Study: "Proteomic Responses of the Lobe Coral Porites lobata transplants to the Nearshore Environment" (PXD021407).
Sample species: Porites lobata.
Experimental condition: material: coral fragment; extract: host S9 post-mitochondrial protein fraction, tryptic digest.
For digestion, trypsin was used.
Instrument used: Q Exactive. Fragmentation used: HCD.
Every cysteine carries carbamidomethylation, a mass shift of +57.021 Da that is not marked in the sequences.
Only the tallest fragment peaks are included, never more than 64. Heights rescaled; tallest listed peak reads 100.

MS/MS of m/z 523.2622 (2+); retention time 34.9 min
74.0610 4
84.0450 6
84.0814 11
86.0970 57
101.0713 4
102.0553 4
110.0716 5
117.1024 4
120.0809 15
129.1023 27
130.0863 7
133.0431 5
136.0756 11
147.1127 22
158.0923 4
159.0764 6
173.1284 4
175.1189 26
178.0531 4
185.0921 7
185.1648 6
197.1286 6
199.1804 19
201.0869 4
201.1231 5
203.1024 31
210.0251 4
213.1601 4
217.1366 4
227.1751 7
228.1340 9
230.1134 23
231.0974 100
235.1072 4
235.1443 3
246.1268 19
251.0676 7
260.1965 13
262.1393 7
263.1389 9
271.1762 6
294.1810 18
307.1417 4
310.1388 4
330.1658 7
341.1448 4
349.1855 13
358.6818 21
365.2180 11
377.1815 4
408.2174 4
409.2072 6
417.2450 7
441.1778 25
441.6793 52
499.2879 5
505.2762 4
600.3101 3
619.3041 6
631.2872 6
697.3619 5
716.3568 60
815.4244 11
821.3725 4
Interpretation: TEVPSDLER
Confidence in the match: 98%
Lower-ranked matches: none
Mods: none
Formula: C43H72N12O18
Monoisotopic mass: 1044.5088 Da
Precursor error: +1.0 ppm
Explained intensity: 45%
Backbone bonds with an ion: 5 of 8
Species: Porites lobata
Residues the ladder does not order: T1-E2, S5-D6, L7-E8
Explained peaks: 74.0610 is a1; 84.0450 is immonium E-H2O; 86.0970 is immonium L/I; 102.0553 is immonium E; 158.0923 is y1-NH3; 175.1189 is y1; 185.0921 is int PS; 197.1286 is int VP; 203.1024 is a2; 231.0974 is b2; 330.1658 is b3; 358.6818 is y6++; 408.2174 is y7++; 409.2072 is b4-H2O; 417.2450 is y3; 619.3041 is y5; 716.3568 is y6; 815.4244 is y7